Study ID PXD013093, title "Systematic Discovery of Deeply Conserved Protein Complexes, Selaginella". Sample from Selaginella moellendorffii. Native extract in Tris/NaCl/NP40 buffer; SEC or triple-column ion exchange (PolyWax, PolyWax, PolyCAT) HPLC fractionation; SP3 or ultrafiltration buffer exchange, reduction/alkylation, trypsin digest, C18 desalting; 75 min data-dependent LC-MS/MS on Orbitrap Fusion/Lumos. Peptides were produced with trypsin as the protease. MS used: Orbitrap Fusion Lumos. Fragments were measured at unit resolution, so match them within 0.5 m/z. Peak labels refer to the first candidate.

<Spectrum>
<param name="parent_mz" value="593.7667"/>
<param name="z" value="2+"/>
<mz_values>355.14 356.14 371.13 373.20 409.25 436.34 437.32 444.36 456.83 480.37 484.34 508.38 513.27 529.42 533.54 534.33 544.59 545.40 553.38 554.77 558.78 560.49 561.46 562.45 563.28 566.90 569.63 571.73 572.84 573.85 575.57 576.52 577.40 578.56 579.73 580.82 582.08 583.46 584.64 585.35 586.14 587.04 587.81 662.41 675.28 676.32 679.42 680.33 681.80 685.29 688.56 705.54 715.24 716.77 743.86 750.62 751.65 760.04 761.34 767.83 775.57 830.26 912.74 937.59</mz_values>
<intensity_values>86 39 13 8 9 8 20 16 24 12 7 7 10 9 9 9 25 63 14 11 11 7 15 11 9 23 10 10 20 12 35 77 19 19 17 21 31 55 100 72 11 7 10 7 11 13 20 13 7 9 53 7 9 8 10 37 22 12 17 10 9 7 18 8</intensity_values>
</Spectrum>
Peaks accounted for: 436.34 (y(3) +NFR), 679.42 (y(5) +NE), 750.62 (y(6) +A), 437.32 (b(4)), 508.38 (b(5) +A), 662.41 (y(5)-17), 409.25 (a(4)), 584.64 (precursor-18^2+), 751.65 (y(6) 13C)
Interpretation: (pyro)-QTSHANENFR - 90%
Mods: cyclisation to pyroglutamate on the N-terminus; Cleavages seen: 3 of 9; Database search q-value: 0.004; From protein: Pentapeptide repeat-containing protein (SELMODRAFT_187158, D8TBR1); Taxon: Selaginella moellendorffii; Order taken from the database: Q1-H4, N6-E7, N8-R10